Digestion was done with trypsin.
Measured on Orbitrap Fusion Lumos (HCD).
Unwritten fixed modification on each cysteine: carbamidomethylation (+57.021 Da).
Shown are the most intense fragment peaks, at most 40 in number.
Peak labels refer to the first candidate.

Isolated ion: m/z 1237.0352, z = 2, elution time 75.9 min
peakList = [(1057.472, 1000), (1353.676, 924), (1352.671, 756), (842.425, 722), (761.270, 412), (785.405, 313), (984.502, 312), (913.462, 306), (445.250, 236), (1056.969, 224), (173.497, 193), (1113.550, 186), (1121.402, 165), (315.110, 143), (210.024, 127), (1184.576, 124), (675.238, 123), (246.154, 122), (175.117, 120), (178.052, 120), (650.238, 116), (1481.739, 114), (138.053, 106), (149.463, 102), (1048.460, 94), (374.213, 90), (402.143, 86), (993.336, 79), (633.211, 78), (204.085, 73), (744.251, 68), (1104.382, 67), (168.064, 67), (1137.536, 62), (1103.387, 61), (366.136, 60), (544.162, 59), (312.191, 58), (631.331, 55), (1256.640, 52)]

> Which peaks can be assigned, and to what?
1353.68,y14 isotope
1352.67,y14
842.43,y8
785.41,y7
984.50,y10
913.46,y9
445.25,y4
1056.97,y21^2+
1113.55,y11
1121.40,b11
315.11,PGC internal
1184.58,y12
675.24,b7
246.15,y2
175.12,y1
1048.46,y21-17^2+
374.21,y3
402.14,PGCS internal
993.34,b10
633.21,PGCSCA internal
744.25,b8-18
1104.38,b11-17
1103.39,b11-18
631.33,y5

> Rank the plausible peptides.
SSGEPGCSCAQPAAEAAGPGWAQAR (confident)